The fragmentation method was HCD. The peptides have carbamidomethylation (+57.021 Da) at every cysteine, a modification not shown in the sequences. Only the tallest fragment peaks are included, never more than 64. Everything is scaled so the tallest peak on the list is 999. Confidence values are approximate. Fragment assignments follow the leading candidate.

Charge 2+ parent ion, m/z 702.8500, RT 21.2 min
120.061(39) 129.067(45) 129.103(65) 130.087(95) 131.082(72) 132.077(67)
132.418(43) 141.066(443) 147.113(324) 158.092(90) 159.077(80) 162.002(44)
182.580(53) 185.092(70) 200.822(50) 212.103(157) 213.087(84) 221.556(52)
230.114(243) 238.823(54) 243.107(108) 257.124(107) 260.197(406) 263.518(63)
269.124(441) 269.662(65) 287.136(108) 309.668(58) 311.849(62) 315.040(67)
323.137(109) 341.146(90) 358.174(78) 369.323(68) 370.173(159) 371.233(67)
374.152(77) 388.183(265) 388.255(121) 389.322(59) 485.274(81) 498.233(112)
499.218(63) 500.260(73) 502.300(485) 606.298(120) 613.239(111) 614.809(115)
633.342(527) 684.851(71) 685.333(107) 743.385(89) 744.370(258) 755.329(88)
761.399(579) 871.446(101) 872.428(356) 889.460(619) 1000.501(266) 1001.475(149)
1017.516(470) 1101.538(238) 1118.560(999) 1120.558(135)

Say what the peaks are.
- 129.10: y(1)-H2O
- 130.09: y(1)-NH3
- 131.08: a(2)
- 141.07: b(2)-H2O
- 147.11: y(1)
- 159.08: b(2)
- 212.10: internal TQ-H2O
- 230.11: internal TQ
- 243.11: internal NQ
- 257.12: internal QQ
- 260.20: y(2)
- 269.12: b(3)-H2O
- 287.14: b(3)
- 358.17: internal QTQ
- 370.17: b(4)-H2O
- 371.23: y(3)-NH3
- 374.15: internal QMN
- 388.18: b(4)
- 388.26: y(3)
- 485.27: y(4)-NH3
- 498.23: b(5)-H2O
- 499.22: b(5)-NH3
- 502.30: y(4)
- 614.81: y(10)-H2O^2+
- 633.34: y(5)
- 744.37: y(6)-NH3
- 755.33: b(7)-NH3
- 761.40: y(6)
- 872.43: y(7)-NH3
- 889.46: y(7)
- 1017.52: y(8)
- 1101.54: y(9)-NH3
- 1118.56: y(9)

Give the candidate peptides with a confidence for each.
GTQTQQQMNQLK
Posterior probability: 99%
Alternatives: none